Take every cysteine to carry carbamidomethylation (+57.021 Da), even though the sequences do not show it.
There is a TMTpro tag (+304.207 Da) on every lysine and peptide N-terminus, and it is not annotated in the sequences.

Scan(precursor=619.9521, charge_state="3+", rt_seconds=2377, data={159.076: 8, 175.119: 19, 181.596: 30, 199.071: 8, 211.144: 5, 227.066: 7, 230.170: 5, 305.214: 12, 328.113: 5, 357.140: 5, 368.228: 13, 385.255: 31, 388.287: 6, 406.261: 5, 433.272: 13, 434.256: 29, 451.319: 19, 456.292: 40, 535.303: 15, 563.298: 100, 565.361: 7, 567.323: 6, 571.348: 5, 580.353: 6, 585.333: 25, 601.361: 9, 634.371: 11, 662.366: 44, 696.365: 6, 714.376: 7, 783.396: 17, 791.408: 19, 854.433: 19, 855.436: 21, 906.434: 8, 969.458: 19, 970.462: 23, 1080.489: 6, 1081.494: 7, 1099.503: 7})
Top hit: EEVEDAS(ph)EEAPLR (99%)
Modifications: phosphorylation on S7
Monoisotopic mass: 1856.8366 Da
Precursor mass error: -1.1 ppm
Intensity explained: 70%
Backbone bonds with an ion: 10 of 12
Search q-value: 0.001
Protein: Isoform 2 of Sarcalumenin (Srl, Q7TQ48-1)
Organism: Mus musculus
Neutral mass: 1856.834 Da
Order taken from the database: A6-S7, P11-L12
Labelled peaks: y1 = 175.12, internal-PL = 211.14, cleaved tag = 305.21, y3-NH3 = 368.23, y3 = 385.26, a1 = 406.26, b1 = 434.26, y4 = 456.29, a2 = 535.30, b2 = 563.30, y5-H2O = 567.32, y5 = 585.33, a3 = 634.37, b3 = 662.37, y6-H2O = 696.37, y6 = 714.38, y7-H3PO4 = 783.40, b4 = 791.41, y8-H3PO4 = 854.43, b5 = 906.43, y9-H3PO4 = 969.46

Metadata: Sample: Mus musculus. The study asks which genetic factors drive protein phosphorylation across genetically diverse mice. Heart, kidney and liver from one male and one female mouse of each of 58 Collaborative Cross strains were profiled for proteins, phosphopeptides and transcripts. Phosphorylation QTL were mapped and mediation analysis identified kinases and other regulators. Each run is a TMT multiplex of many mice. Urea lysis, reduction/alkylation, Lys-C/trypsin digestion, TMT16plex (heart, kidney) or TMT11plex (liver) labelling with pooled reference channel, Fe-NTA phosphopeptide enrichment; nanoLC on Orbitrap Eclipse/Lumos, SPS-MS3, FAIMS. Conditions of this sample: strain: Collaborative Cross strains (mixed in multiplex); material: heart; treatment: fasted 6 hours; extract: Fe-NTA phosphopeptide enrichment; multiplexed samples: male and female mice of 58 Collaborative Cross strains plus pooled reference. Protein digestion was performed with trypsin. Peptides were fragmented with HCD.